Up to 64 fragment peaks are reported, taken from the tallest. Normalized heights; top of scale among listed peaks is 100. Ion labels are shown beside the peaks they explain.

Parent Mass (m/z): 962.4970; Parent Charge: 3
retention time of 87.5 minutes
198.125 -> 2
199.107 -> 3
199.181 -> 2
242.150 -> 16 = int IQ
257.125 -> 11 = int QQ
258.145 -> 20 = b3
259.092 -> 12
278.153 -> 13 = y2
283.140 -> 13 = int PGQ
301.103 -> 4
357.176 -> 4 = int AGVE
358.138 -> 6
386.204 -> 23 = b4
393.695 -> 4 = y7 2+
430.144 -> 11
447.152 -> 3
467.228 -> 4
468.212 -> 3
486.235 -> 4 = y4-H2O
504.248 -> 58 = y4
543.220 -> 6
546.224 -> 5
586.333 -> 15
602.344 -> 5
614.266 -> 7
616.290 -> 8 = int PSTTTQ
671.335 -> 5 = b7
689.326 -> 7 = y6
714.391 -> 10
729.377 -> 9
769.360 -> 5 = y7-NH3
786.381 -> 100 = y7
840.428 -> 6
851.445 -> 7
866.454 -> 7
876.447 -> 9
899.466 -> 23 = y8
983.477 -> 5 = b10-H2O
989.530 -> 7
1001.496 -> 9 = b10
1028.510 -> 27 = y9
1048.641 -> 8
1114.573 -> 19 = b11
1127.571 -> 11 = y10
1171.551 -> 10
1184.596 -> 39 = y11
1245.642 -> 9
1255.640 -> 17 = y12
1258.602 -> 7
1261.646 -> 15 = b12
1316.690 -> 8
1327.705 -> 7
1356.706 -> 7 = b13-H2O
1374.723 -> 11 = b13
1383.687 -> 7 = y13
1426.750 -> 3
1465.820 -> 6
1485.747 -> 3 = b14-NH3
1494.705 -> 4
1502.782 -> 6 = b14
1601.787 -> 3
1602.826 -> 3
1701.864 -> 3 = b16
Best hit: SGIQPSTTTQLFLQQAGVELPGQPEMK (99%)
Elemental formula: C126H205N33O42S | Theoretical neutral mass: 2884.4641 Da | Error: +1.8 ppm | Intensity explained: 70% | Bond coverage: 17 of 26 | Source protein: Ras-responsive element-binding protein 1 (Rreb1, Q3UH06) | Protein positions: 565-591 | Organism: Mus musculus | Order not fixed by the main ion series: S1-I3, P5-T7, T8-Q10, G22-Q23, P24-E25, M26-K27

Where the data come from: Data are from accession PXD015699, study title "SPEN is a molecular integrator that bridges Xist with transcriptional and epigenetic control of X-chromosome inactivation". This one is from Mus musculus. The sample was digested using trypsin. Spectra were recorded on Q Exactive HF-X using HCD fragmentation.